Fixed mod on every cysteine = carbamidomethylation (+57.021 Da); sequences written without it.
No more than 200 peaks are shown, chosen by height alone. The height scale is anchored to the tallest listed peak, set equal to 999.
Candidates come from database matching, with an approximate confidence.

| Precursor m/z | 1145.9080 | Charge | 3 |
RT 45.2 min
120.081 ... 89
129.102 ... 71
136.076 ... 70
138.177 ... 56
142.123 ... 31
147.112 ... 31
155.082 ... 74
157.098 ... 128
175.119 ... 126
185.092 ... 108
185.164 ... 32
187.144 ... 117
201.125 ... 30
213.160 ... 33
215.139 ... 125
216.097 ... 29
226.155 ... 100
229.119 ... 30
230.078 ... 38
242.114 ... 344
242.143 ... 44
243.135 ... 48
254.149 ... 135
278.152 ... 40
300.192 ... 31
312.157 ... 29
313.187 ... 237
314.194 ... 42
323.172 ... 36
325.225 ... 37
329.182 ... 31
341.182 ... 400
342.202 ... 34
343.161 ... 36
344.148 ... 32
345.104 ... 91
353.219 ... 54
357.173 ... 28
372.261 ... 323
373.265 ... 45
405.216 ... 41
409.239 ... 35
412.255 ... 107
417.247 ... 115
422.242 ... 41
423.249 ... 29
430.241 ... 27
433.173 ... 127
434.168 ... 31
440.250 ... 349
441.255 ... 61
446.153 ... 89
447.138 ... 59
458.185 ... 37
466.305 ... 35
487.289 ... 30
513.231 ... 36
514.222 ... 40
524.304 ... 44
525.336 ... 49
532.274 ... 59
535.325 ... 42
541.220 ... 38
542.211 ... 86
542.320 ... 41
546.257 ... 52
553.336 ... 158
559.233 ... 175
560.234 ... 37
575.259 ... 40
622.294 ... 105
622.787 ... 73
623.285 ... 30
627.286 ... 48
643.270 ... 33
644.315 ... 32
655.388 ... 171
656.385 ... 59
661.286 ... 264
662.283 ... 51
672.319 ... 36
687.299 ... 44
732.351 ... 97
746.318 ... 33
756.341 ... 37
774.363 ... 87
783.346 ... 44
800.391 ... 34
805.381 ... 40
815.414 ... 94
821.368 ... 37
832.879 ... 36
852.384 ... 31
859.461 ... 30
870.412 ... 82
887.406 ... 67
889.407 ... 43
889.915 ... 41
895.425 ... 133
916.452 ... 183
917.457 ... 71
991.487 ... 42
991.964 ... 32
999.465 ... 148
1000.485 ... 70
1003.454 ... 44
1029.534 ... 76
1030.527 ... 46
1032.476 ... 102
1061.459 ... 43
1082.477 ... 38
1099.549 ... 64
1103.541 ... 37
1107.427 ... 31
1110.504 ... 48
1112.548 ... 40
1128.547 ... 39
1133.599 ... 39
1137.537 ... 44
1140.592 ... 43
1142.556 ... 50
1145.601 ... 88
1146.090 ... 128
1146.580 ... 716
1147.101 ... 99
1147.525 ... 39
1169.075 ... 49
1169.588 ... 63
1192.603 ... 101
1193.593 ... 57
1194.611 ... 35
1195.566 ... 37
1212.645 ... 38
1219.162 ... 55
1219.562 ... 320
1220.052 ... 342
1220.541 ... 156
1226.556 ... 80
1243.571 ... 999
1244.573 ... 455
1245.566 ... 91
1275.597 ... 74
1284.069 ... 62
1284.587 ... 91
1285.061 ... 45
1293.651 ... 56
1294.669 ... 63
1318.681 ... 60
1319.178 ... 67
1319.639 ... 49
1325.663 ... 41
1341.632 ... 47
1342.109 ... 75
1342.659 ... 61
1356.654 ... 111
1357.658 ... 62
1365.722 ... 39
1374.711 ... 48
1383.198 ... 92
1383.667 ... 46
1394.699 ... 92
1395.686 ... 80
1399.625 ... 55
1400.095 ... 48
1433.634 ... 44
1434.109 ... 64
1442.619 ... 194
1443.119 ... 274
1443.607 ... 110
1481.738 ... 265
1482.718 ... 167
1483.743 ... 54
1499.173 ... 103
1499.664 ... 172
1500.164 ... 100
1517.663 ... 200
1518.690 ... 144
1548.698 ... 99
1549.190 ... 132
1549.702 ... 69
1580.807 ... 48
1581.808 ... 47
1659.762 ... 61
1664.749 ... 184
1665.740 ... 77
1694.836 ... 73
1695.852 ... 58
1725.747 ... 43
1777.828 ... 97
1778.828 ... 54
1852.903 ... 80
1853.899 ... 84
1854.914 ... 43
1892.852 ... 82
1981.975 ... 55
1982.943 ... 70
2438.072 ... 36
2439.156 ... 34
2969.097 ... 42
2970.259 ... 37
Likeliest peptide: ITDNDIQSLVLEIEGTNVSTTYITCPADPKK
Conf.: confident
Modified residues: only the fixed ones; Monoisotopic mass: 3434.7127 Da; Share of listed intensity explained: 24%; Bonds covered: 23 of 30; From protein: Cilia- and flagella-associated protein 20 (CFAP20, Q9Y6A4); Location: 37-67; Protein's organism: Homo sapiens; Measured neutral mass: 3434.702 Da; Residues the ladder does not order: I1-T2, D3-D5, E12-I13, G15-T16, P26-A27, P29-K30
Assignments: 129.102 y1-H2O | 136.076 immonium Y | 147.112 y1 | 187.144 a2 | 215.139 b2 | 300.192 internal-SLV | 312.157 b3-H2O | 329.182 internal-IQS | 341.182 internal-DPK | 342.202 internal-VLE | 343.161 internal-NDI | 345.104 internal-DND | 372.261 y3 | 373.265 y3 isotope | 446.153 internal-TDND | 458.185 internal-DNDI | 487.289 y4 | 541.220 b5-H2O | 542.211 b5-NH3 | 559.233 b5 | 560.234 b5 isotope | 655.388 y6 | 656.385 y6 isotope | 672.319 b6 | 732.351 y13-H2O(2+) | 783.346 b7-NH3 | 800.391 b7 | 815.414 y7 | 887.406 b8 | 916.452 y8 | 917.457 y8 isotope | 991.487 y18(2+) | 1000.485 b9 | 1029.534 y9 | 1099.549 b10 | 1103.541 y20-H2O(2+) | 1112.548 y20(2+) | 1169.075 y21(2+) | 1192.603 y10 | 1212.645 b11 | 1293.651 y11 | 1318.681 y24(2+) | 1319.178 y24(2+) isotope | 1394.699 y12 | 1481.738 y13 | 1580.807 y14 | 1581.808 y14 isotope | 1694.836 y15 | 1695.852 y15 isotope | 1852.903 y17 | 1853.899 y17 isotope | 1854.914 y17 2nd isotope | 1981.975 y18

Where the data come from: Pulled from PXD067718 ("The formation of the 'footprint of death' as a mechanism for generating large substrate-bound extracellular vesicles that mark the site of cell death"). This sample is of Homo sapiens origin. A431 cells treated with ABT-737 plus S63845; FOOD enriched in situ by PBS washes and trypsin/EDTA, lysed; SDS-PAGE, 10 bands per lane, in-gel trypsin digestion; nano-LC C18, Orbitrap Eclipse, positive DDA, HCD. Proteolysis: trypsin. The spectra come from Orbitrap Eclipse, and fragmentation was by HCD.